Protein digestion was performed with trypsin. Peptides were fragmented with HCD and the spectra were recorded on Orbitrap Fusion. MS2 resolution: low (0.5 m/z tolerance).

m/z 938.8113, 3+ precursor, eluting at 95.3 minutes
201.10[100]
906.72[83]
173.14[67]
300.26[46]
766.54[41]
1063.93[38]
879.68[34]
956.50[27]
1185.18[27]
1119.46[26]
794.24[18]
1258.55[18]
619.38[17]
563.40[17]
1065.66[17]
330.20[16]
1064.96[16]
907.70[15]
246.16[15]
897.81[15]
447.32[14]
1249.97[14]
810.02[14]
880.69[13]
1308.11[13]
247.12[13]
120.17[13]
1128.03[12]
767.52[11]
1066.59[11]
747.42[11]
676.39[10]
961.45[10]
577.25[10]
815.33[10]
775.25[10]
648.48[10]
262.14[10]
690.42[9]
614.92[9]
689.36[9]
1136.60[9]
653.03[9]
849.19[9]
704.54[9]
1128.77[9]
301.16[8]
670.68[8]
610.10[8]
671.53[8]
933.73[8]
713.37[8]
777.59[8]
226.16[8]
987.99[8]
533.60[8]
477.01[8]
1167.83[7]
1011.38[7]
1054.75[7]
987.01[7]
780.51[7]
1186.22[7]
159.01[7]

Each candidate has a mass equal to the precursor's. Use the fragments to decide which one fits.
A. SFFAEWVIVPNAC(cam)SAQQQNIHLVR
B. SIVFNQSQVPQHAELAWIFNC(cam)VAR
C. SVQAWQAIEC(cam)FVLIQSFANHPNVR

SIVFNQSQVPQHAELAWIFNC(cam)VAR, listed as B.

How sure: 99%
Matched peaks:
120.17 → immonium F
159.01 → immonium W
173.14 → a2
201.10 → b2
246.16 → y2
300.26 → b3
447.32 → b4
533.60 → y8(2+)
619.38 → y5
689.36 → b6
766.54 → y6
767.52 → y6 isotope
794.24 → y13(2+)
849.19 → y14-H2O(2+)
879.68 → y7
880.69 → y7 isotope
906.72 → y15(2+)
1054.75 → y18-H2O(2+)
1063.93 → y18(2+)
1065.66 → y8
1066.59 → y8 isotope
1128.03 → y19(2+)
1136.60 → y9
1258.55 → y21(2+)
1308.11 → y22(2+)